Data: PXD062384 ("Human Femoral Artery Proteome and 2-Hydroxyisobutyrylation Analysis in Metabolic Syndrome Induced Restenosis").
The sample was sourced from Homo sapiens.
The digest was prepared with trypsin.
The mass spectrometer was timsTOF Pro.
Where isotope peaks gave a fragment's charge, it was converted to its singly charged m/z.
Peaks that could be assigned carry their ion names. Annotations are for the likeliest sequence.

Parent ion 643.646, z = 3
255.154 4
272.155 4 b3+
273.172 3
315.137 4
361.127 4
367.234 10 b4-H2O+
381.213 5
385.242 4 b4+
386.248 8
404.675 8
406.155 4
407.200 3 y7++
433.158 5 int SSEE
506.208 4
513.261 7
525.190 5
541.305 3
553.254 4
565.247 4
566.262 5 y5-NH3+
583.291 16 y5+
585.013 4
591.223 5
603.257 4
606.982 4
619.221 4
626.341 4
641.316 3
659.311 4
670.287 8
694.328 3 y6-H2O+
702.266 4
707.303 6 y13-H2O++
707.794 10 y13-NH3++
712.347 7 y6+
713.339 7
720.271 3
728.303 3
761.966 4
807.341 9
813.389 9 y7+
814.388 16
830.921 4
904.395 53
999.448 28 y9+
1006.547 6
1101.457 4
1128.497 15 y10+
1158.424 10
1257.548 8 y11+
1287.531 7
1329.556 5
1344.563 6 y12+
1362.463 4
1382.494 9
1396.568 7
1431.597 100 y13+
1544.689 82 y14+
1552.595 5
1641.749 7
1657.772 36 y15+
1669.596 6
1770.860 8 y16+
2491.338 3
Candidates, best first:
1. GTILISSEEGETEANNHK | 99%
Modifications: none
Molecular formula: C79H129N23O33
Calculated mass: 1927.9123 Da
Bonds covered: 11 of 17
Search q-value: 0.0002
From protein: SUMO-activating enzyme subunit 2 (UBA2, Q9UBT2)
Location: 487-504
Taxon: Homo sapiens
Residues the ladder does not order: G1-T2, G10-E11, A14-K18